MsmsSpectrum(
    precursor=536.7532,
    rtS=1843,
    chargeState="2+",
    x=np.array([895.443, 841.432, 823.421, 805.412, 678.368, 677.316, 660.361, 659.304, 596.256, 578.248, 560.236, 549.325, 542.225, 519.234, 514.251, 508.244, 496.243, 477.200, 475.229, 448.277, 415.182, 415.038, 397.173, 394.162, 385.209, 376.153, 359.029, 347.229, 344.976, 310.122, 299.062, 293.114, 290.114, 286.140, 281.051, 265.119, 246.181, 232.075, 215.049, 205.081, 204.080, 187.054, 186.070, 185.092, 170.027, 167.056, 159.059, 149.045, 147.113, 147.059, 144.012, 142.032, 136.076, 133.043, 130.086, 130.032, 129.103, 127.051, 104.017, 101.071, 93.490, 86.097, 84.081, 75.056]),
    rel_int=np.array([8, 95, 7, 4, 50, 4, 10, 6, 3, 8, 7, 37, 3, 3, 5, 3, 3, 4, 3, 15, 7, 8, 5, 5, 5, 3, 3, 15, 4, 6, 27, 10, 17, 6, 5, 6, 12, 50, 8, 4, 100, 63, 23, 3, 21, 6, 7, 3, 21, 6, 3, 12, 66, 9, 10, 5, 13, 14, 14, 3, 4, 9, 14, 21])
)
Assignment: GC(pam)YETTTVK
Certainty: 90%
Modifications: propionamide on C2 | Formula: C45H73N11O17S | Error: +1.1 ppm | Explained intensity: 58% | Backbone bonds with an ion: 8 of 8 | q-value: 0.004 | Organism: Segatella baroniae | Residues whose order the peaks leave open: none
Fragment annotation: immonium K-NH3 (84.081), y1-H2O (129.103), y1-NH3 (130.086), immonium Y (136.076), y1 (147.113), a2 (204.080), a2 13C (205.081), b2 (232.075), y2 (246.181), int YE-CO (265.119), int YE (293.114), y3 (347.229), int YET-H2O (376.153), int YET (394.162), y4 (448.277), y8 2+ (508.244), y5 (549.325), y6-H2O (660.361), y6 (678.368), y7-H2O (823.421), y7 (841.432)

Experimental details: Sample origin: Segatella baroniae B14. Experimental condition: strain: B14; material: cells; medium: M2-B. Peptides were produced with trypsin as the protease. Peptides were fragmented with HCD and the spectra were recorded on Q Exactive HF.